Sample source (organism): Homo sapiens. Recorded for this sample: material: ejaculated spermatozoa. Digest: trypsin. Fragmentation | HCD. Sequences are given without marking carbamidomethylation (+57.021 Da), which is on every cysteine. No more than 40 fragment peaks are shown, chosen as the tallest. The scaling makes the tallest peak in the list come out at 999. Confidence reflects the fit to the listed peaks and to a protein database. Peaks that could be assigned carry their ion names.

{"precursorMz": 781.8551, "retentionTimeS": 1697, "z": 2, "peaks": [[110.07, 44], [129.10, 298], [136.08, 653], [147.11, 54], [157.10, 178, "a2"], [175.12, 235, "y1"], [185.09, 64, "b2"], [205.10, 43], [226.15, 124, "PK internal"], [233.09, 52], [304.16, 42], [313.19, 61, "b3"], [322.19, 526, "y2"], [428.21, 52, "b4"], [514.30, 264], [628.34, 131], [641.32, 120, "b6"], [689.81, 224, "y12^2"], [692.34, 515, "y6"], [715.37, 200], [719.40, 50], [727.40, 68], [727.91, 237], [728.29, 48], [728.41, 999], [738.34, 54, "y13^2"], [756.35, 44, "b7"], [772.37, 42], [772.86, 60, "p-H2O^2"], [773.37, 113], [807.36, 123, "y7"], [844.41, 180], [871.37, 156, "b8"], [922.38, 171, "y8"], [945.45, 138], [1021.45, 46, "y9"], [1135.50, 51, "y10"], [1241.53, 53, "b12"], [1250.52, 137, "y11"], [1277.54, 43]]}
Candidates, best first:
1. SPKDNVDDPTGN[Deamidated]FR (firm)
Mods: deamidation on N12 | Molecular formula: C65H99N19O26 | Precursor mass error: -3.3 ppm | Cleavages seen: 10 of 13 | Observed mass: 1561.696 Da